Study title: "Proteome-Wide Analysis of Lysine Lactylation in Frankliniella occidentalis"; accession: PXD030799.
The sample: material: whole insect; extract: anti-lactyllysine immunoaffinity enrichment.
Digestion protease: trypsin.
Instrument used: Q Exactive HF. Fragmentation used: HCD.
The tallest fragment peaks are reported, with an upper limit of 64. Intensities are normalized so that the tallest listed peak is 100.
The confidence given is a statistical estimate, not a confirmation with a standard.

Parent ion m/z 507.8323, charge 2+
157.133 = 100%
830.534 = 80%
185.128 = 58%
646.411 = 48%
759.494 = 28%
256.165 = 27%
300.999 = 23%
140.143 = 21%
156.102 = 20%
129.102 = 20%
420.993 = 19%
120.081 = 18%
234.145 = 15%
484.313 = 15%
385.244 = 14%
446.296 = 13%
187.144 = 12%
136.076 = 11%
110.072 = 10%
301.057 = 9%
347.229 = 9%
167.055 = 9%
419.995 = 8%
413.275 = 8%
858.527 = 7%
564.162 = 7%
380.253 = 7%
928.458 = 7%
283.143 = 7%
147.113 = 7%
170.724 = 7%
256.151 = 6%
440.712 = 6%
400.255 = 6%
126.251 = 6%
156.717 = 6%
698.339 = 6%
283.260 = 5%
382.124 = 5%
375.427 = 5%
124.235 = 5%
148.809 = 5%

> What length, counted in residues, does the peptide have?
Peptide length = 9 residues.

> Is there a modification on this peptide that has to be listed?
Yes, specifically lactylation on K5.

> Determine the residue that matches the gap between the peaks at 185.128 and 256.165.
Observed difference: 71.037. Matching residue: alanine (A). Residue mass: 71.037.

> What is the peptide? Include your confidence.
  ALAIK(+72.02)VLSK, probability 90%

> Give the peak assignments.
129.10: y(1)-H2O
147.11: y(1)
157.13: a(2)
185.13: b(2)
234.15: y(2)
256.17: b(3)
347.23: y(3)
380.25: y(6)++
385.24: internal-AIK(+72.02)
413.28: internal-IK(+72.02)V
446.30: y(4)
484.31: internal-AIK(+72.02)V
646.41: y(5)
759.49: y(6)
830.53: y(7)

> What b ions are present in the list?
b2 and b3.

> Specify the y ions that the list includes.
y1, y2, y3, y4, y5, y6 and y7.

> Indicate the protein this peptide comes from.
Proteasome subunit alpha type (LOC113206638, A0A6J1SD22, Frankliniella occidentalis), residues 191 to 199 (other genes whose proteins hold it: 1).